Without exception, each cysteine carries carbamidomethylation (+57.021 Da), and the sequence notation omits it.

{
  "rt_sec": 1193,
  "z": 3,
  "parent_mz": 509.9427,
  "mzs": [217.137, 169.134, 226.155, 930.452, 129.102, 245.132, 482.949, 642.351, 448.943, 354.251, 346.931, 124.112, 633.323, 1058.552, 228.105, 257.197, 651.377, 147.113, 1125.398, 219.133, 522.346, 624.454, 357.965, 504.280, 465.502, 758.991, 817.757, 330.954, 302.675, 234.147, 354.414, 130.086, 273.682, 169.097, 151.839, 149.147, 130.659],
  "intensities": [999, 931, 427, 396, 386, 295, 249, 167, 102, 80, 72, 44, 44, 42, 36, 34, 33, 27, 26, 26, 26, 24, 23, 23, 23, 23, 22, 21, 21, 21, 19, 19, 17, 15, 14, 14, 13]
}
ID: IMPKKPAEEGNVSK
P(correct): 99%
Elemental formula: C66H114N18O21S
Error: -4.2 ppm
Neutral mass: 1526.806 Da
Order not fixed by the main ion series: I1-M2, P3-K4, P6-E8, G10-V12
Peak identities: a2 at 217.137 | internal-PK at 226.155 | y9 at 930.452 | y1-18 at 129.102 | b2 at 245.132 | y12^2 at 642.351 | internal-PKK at 354.251 | y6 at 633.323 | y10 at 1058.552 | internal-KK at 257.197 | y1 at 147.113 | y5 at 504.280 | y2 at 234.147 | y1-17 at 130.086 | internal-PA at 169.097

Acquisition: Species of origin: Homo sapiens. The digestion used trypsin. Tandem mass spectra were obtained by HCD.